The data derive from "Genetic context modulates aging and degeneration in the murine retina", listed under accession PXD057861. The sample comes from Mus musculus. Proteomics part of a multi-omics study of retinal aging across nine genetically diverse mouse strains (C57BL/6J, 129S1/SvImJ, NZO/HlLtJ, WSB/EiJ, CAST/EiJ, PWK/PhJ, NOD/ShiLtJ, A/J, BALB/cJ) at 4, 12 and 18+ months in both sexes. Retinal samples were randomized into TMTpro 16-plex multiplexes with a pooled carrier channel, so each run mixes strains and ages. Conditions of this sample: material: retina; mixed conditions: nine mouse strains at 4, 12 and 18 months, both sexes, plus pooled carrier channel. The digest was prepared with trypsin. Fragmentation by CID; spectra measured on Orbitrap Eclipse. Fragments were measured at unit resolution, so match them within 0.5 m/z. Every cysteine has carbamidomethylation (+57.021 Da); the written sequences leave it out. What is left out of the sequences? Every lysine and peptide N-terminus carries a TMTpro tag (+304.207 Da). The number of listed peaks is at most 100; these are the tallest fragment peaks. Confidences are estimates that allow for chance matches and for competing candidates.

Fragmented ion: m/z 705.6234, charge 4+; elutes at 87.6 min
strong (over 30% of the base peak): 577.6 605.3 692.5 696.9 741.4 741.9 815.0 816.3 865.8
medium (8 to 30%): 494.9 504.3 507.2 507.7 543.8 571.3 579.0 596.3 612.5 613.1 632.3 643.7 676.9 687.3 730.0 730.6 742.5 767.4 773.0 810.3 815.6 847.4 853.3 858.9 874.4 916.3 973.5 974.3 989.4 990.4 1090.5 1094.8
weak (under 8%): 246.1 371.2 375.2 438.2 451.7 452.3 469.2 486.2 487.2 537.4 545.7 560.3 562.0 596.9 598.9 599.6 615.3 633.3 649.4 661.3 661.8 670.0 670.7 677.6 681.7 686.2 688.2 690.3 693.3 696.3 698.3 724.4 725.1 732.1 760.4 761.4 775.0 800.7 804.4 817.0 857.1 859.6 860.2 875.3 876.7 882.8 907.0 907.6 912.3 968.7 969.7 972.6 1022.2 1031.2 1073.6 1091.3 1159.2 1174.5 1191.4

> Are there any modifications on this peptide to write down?
None.

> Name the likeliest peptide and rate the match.
1) LKYPLEEFTTDNQQEEAR (very high, 99%)

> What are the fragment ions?
246.1	y(2)
375.2	y(3)
504.3	y(4)
507.7	b(3)^2
596.3	y(10)^2
612.5	b(5)^2
632.3	y(5)
633.3	y(5) M+1
670.0	y(11)^2
676.9	b(6)^2
741.4	b(7)^2
760.4	y(6)
815.0	b(8)^2
865.8	b(9)^2
874.4	y(7)
875.3	y(7) M+1
916.3	b(10)^2
973.5	b(11)^2
989.4	y(8)
990.4	y(8) M+1
1090.5	y(9)
1091.3	y(9) M+1
1094.8	b(13)^2

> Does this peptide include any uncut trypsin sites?
The missed-cleavage count is 1, with no cut after K2.

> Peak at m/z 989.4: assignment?
That peak, m/z 989.4, is y(8): the last 8 residues (DNQQEEAR), charge 1+.

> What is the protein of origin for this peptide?
4-aminobutyrate aminotransferase, mitochondrial (Abat, P61922), residues 251 to 268.